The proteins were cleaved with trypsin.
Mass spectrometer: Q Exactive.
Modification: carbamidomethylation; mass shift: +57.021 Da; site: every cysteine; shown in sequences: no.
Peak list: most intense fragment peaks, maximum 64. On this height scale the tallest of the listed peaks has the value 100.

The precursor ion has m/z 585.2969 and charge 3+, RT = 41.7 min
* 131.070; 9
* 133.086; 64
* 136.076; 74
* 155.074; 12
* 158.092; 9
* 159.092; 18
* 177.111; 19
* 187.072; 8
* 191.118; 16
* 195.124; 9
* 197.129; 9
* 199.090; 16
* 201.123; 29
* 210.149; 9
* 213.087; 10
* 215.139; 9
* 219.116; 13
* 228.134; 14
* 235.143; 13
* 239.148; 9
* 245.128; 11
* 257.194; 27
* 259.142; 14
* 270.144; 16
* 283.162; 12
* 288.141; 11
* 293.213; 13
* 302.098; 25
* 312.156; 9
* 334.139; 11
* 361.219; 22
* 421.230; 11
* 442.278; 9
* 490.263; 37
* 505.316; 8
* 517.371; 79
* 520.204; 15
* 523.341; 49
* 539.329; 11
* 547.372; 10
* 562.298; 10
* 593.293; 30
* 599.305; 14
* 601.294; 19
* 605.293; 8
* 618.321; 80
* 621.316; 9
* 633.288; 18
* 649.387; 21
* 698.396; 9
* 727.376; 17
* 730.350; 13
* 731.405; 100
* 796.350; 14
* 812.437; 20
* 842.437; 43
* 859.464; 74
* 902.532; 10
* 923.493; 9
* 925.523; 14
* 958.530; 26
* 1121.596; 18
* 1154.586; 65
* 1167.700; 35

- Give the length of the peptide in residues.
  A total of 15 residues.

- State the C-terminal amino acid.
  That is arginine (R).

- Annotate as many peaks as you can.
  m/z 136.08: imm. Y
m/z 158.09: y1-NH3
m/z 187.07: internal AD
m/z 191.12: a2
m/z 219.12: b2
m/z 228.13: internal VQ
m/z 302.10: internal DGE
m/z 334.14: b3
m/z 361.22: y3
m/z 421.23: y7-H2O²⁺
m/z 490.26: y4
m/z 520.20: b5
m/z 601.29: y5-NH3
m/z 605.29: a6
m/z 618.32: y5
m/z 633.29: b6
m/z 731.41: y6
m/z 796.35: b7
m/z 842.44: y7-NH3
m/z 859.46: y7
m/z 958.53: y8
m/z 1121.60: y9

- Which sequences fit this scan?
  FADGEIYVQLQESVR, 0.99

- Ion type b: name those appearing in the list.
  b2, b3, b5, b6 and b7.

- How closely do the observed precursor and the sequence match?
  From the calculated m/z, 585.2967, an error of +0.3 ppm follows.

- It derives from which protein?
  ribose-phosphate diphosphokinase (LOC112285049, A0A7I4E992, Physcomitrium patens), residues 142 to 156 (not unique: other genes encoding it, 2).

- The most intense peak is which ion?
  The m/z 731.405 peak is y6, meaning the last 6 residues (LQESVR), charge 1+.